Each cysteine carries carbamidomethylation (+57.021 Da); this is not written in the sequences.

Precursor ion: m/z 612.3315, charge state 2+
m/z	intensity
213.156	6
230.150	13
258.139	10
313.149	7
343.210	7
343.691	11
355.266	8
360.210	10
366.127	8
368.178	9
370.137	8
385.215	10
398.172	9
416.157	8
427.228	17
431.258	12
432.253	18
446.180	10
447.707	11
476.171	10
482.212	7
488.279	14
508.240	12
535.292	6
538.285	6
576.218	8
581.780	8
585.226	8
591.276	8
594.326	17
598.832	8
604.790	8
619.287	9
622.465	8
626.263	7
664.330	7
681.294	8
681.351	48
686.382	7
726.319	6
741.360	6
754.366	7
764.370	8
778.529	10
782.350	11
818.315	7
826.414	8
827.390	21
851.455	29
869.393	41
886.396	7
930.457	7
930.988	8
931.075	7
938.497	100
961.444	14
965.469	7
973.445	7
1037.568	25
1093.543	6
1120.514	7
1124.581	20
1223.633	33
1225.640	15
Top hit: VSVSGISYLGNK, probability 0.99
Modified residues: none | Error: -6.0 ppm | Intensity explained: 31% | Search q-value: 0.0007 | Protein: Protein-glucosylgalactosylhydroxylysine glucosidase (Pgghg, Q8BP56) | Position in protein: 621-632 | Protein's organism: Mus musculus | Order not shown by the fragments: G5-I6, L9-K12
Peak assignments: 431.26 y4; 594.33 y5; 664.33 y6-NH3; 681.35 y6; 851.46 y8; 938.50 y9; 1037.57 y10; 1124.58 y11

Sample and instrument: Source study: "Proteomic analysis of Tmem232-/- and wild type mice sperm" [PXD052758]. The biological material was derived from Mus musculus. Experimental condition: material: sperm from caudal epididymis; time: 8 weeks old; multiplexed genotypes: Tmem232 knockout and wild type. Digest: trypsin. Instrument used: timsTOF Pro. Note that fragments of known charge are reported as if singly charged.